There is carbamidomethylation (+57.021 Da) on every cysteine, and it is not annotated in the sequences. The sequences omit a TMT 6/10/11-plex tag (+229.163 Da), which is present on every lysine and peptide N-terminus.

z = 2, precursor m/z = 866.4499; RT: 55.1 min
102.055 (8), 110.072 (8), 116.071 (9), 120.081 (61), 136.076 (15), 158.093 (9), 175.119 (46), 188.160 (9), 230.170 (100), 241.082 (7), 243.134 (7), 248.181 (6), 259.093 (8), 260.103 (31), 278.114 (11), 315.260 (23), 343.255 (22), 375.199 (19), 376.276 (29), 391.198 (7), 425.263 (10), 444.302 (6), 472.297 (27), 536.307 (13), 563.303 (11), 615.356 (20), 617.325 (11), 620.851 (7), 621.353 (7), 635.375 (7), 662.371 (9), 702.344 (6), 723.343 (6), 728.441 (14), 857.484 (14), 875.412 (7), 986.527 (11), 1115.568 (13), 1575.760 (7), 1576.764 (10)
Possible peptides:
1) IEE[Methyl]LEEEIEAER: 45%
2) IEE[Methyl]LEEELEAER: 45%
Explained peaks for the first candidate:
102.055 8 imm E
110.072 8 ?
116.071 9 ?
120.081 61 ?
136.076 15 ?
158.093 9 y1-NH3
175.119 46 y1
188.160 9 ?
230.170 100 intact tag
241.082 7 ?
243.134 7 ?
248.181 6 ?
259.093 8 ?
260.103 31 ?
278.114 11 ?
315.260 23 a1
343.255 22 b1
375.199 19 y3
376.276 29 ?
391.198 7 ?
425.263 10 ?
444.302 6 a2
472.297 27 b2
536.307 13 ?
563.303 11 ?
615.356 20 b3
617.325 11 y5
620.851 7 ?
621.353 7 ?
635.375 7 ?
662.371 9 ?
702.344 6 ?
723.343 6 ?
728.441 14 b4
857.484 14 b5
875.412 7 y7
986.527 11 b6
1115.568 13 b7
1575.760 7 ?
1576.764 10 ?

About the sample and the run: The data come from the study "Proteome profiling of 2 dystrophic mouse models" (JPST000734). Derived from Mus musculus. Enzyme used for proteolysis: trypsin. How were the spectra acquired? On Q Exactive, using HCD.